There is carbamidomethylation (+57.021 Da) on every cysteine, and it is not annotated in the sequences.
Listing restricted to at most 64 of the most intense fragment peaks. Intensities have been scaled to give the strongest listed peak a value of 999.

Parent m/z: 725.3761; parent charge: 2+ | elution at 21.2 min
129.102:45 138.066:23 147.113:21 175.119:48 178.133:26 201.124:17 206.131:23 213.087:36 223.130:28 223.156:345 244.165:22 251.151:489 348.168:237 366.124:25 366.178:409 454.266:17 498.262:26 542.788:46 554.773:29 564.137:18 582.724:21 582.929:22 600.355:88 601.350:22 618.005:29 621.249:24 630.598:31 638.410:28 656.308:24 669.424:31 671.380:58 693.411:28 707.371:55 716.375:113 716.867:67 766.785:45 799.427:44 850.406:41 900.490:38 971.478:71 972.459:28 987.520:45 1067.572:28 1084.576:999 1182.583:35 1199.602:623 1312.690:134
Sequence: HLDPSTQAPNLTR 0.99
Modifications: none
Molecular formula: C61H100N20O21
Error: +0.3 ppm
Matched intensity: 80%
Bonds covered: 8 of 12
Measured neutral mass: 1448.738 Da
Annotation: 175.119 y1; 213.087 internal-DP; 223.156 a2; 251.151 b2; 348.168 b3-H2O; 366.178 b3; 542.788 y10^2; 671.380 y6; 716.375 parent-H2O^2; 716.867 parent-NH3^2; 850.406 b8; 900.490 y8; 987.520 y9; 1084.576 y10; 1182.583 y11-NH3; 1199.602 y11; 1312.690 y12

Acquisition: Proteolytic enzyme: trypsin. Spectra from LTQ Orbitrap Elite, fragmentation method HCD.